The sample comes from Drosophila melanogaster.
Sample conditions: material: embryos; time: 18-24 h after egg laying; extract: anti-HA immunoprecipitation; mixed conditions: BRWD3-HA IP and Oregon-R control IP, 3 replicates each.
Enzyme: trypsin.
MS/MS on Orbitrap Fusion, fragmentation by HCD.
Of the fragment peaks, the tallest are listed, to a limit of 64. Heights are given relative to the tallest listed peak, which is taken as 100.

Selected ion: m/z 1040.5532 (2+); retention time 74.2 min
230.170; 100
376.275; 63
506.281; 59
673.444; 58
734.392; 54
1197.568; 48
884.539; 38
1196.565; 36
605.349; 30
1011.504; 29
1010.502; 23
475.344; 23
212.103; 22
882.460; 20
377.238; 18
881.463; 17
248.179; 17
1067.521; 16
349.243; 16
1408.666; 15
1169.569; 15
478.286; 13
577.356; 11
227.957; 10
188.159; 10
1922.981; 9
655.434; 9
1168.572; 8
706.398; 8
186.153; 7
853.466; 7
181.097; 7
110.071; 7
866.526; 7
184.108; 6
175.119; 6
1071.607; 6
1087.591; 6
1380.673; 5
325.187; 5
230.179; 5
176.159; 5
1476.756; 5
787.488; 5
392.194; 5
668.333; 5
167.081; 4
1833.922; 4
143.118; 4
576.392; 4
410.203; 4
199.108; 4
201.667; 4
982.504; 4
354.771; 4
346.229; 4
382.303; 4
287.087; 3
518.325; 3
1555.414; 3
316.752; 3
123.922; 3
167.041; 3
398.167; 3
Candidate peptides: {"(+229.16)-FEVEFEGEPNPTVK(+229.16)": "99%"}
PTMs: a TMT 6/10/11-plex tag on the N-terminus and a TMT 6/10/11-plex tag on K14; Elemental formula: C90[13C]8H148N18[15N]2O29; Calculated mass: 2079.0930 Da; Precursor error: -0.6 ppm; Matched intensity: 75%; Bond coverage: 13 of 13; Measured neutral mass: 2079.092 Da; Stretches of unproven order: none
Annotation:
230.170; 100 intact tag
376.275; 63 y1
506.281; 59 b2
673.444; 58 y4
734.392; 54 b4
1197.568; 48 b8 iso1
884.539; 38 y6
1196.565; 36 b8
605.349; 30 b3
1011.504; 29 none
1010.502; 23 b6
475.344; 23 y2
212.103; 22 int PN
882.460; 20 none
377.238; 18 b1
881.463; 17 b5
248.179; 17 none
1067.521; 16 b7
349.243; 16 a1
1408.666; 15 none
1169.569; 15 none
478.286; 13 a2
577.356; 11 a3
227.957; 10 none
188.159; 10 none
1922.981; 9 none
655.434; 9 y4-H2O
1168.572; 8 a8
706.398; 8 a4
186.153; 7 none
853.466; 7 a5
181.097; 7 int PT-H2O
110.071; 7 none
866.526; 7 y6-H2O
184.108; 6 int PN-CO
175.119; 6 none
1071.607; 6 none
1087.591; 6 none
1380.673; 5 none
325.187; 5 none
230.179; 5 none
176.159; 5 none
1476.756; 5 none
787.488; 5 y5
392.194; 5 none
668.333; 5 none
167.081; 4 none
1833.922; 4 none
143.118; 4 none
576.392; 4 y3
410.203; 4 int PNPT
199.108; 4 int PT
201.667; 4 none
982.504; 4 a6
354.771; 4 none
346.229; 4 none
382.303; 4 none
287.087; 3 none
518.325; 3 none
1555.414; 3 none
316.752; 3 none
123.922; 3 none
167.041; 3 none
398.167; 3 int GEPN